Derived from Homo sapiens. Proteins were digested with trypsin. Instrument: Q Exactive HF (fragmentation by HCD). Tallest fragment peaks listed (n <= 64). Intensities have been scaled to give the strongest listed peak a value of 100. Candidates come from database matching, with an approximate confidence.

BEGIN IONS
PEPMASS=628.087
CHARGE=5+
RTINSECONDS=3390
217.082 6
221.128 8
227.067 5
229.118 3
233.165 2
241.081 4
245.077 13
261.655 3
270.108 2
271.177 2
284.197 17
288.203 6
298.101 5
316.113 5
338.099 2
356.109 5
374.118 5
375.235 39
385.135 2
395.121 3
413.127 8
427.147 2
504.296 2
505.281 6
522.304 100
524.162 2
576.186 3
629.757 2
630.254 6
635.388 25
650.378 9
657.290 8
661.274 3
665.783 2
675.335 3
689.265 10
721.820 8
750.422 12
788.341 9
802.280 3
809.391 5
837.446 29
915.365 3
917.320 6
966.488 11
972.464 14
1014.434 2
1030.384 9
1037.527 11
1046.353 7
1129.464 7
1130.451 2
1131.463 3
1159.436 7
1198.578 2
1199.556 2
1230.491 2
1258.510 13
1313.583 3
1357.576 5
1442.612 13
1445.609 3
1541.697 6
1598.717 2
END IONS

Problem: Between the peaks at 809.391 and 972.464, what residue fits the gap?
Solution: A gap of 163.073 fits tyrosine (Y), residue mass 163.063.

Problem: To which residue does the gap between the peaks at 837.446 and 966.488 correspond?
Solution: The residue mass of glutamate (E) is 129.043, which matches the gap of 129.042.

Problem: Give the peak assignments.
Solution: 288.203 y2 +IR; 375.235 y3 +S; 522.304 y4 +F; 261.655 y4^2; 635.388 y5 +I; 750.422 y6 +D; 837.446 y7 +S; 966.488 y8 +E; 1037.527 y9 +A; 284.197 b3 +ALV; 809.391 b7; 972.464 b8 +Y; 1313.583 b11 +PED; 657.290 b11^2; 721.820 b12^2 +E; 1541.697 b13 +V; 1598.717 b14 +G; 271.177 y2-NH3; 504.296 y4-H2O; 505.281 y4-NH3; 217.082 internal ES; 227.067 internal ED-H2O; 229.118 internal LD; 245.077 internal ED; 298.101 internal DEA-H2O; 316.113 internal DEA; 356.109 internal EDE-H2O; 374.118 internal EDE; 413.127 internal DC(+57.02)H; 576.186 internal DC(+57.02)HY

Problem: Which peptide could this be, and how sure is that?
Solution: ALVLDC(+57.02)HYPEDEVGQEDEAESDIFSIR
Posterior probability: 99%